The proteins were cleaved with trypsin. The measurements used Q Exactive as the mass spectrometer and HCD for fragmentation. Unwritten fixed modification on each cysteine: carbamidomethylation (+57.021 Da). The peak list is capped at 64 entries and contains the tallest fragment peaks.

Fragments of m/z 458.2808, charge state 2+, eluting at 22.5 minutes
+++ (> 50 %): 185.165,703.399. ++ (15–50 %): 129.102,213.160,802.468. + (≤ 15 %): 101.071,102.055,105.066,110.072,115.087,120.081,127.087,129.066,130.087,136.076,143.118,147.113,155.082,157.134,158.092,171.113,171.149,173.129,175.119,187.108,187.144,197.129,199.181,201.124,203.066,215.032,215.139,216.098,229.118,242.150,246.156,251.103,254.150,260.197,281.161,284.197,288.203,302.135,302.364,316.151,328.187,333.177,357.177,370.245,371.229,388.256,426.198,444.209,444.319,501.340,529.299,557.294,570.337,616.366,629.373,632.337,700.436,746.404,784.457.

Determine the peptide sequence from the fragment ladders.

With a charge of 2+, the precursor at m/z 458.2808 amounts to 914.547 Da as a neutral molecule.

Series: y; read from: C-terminus; start: water plus a proton (19.018):
y1 147.113: +128.095 = K
y2 260.197: +113.084 = L/I
y3 388.256: +128.059 = Q
y4 501.340: +113.084 = L/I
y5 616.366: +115.026 = D
y6 703.399: +87.033 = S
y7 802.468: +99.069 = V
From the end of the y ladder to the whole peptide (MH+): 113.09 = L/I

The peptide IVSDIQLK is the match, with a theoretical mass of 914.544 Da. The masses do not tell L from I, so that choice is not read from the ladders.

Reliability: 0.99
Explained peaks: a2 = 185.165; y6 = 703.399; b2 = 213.160; y7 = 802.468; y1-H2O = 129.102; y4 = 501.340; y2 = 260.197; SDIQ internal = 444.209; IQ internal = 242.150; SDI internal = 316.151; y1 = 147.113; y3 = 388.256; DI-CO internal = 201.124; y3-NH3 = 371.229; immonium Q = 101.071; y1-NH3 = 130.087; y5 = 616.366; y3-H2O = 370.245; DI internal = 229.118; y7-H2O = 784.457; DIQ internal = 357.177; VS internal = 187.108; VSD internal = 302.135; SD internal = 203.066